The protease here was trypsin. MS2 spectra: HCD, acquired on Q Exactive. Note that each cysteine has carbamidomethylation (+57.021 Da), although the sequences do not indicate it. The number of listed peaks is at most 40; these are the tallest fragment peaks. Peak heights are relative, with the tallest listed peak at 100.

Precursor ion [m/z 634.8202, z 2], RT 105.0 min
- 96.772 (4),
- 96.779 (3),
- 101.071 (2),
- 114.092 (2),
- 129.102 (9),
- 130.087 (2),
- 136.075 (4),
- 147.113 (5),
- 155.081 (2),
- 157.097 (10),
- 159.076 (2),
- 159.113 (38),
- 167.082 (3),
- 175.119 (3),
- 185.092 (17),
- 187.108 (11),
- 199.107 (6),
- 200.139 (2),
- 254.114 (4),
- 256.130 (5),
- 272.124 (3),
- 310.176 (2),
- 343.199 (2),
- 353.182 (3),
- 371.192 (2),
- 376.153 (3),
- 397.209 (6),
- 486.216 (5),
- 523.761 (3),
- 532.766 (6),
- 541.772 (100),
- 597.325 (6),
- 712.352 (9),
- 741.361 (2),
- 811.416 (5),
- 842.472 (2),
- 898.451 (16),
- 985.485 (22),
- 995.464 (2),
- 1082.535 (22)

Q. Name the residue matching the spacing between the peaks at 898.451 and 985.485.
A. Here the gap is 87.034, a match for serine (S) with its residue mass of 87.032.

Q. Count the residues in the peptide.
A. Residue count: 12.

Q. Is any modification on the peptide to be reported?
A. Nope.

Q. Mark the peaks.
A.
129.10,y1-H2O
130.09,y1-NH3
136.08,imm(Y)
147.11,y1
157.10,int PS-CO
159.11,a2
167.08,int PS-H2O
185.09,int PS
187.11,b2
254.11,int PSS-H2O
272.12,int PSS
310.18,y2
343.20,a4
353.18,b4-H2O
371.19,b4
397.21,y3
486.22,int PSSVD
532.77,y10-H2O++
541.77,y10++
597.33,y5
712.35,y6
811.42,y7
898.45,y8
985.49,y9
1082.54,y10

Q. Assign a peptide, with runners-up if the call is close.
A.
  SVPSSVDSISYK | very strong, 99%

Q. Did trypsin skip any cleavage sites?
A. Missed cleavages: none.

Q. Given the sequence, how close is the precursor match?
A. Using the theoretical m/z of 634.8221, one obtains an error of -3.0 ppm.

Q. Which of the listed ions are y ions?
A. y1, y2, y3, y5, y6, y7, y8, y9 and y10.

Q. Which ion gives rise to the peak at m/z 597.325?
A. m/z 597.325 is identified as y5, representing the last 5 residues (SISYK), charge 1+.